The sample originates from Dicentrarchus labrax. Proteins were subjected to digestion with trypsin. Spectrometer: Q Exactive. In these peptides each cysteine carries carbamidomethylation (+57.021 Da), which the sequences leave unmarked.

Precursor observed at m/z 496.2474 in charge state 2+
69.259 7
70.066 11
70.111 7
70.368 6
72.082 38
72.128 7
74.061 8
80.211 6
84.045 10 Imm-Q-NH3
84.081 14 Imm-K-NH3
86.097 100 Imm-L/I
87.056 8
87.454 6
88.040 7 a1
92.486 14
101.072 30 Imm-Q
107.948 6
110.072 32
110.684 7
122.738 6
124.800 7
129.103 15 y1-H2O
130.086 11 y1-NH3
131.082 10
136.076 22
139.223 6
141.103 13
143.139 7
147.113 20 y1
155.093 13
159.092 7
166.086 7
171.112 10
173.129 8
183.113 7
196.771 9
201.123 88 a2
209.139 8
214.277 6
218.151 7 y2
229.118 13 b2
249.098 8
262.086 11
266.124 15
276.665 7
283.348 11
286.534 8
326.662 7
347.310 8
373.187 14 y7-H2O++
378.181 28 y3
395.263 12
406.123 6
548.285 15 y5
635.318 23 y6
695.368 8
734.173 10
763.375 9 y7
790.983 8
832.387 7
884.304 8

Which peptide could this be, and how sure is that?
DIQSGICAK, probability 99%